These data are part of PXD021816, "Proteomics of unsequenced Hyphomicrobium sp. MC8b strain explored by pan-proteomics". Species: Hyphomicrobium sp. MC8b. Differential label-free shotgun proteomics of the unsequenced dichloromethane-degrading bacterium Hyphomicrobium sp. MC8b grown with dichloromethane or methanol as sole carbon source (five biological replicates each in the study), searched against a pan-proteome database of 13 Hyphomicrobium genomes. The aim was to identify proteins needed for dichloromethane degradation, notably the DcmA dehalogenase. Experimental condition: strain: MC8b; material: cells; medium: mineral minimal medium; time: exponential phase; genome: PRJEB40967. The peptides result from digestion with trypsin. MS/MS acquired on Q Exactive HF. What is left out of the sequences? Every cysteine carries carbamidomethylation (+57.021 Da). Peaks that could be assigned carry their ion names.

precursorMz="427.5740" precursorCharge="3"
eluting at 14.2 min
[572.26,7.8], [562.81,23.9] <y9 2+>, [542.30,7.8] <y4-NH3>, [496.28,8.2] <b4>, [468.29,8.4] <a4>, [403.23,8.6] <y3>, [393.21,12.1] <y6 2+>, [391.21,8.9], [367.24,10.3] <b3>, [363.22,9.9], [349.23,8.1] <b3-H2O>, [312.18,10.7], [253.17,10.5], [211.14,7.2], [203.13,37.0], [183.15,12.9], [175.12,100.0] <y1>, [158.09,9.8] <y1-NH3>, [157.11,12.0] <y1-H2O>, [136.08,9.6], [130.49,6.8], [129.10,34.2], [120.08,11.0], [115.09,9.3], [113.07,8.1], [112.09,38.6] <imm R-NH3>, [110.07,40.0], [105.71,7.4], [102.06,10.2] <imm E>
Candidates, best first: {"RPIEPERIDR": 0.99}
Mods: none
Elemental formula: C54H93N19O17
Monoisotopic mass: 1279.6997 Da
Mass error: +0.4 ppm
Matched intensity: 53%
Cleavages seen: 5 of 9
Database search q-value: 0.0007
Observed mass: 1279.700 Da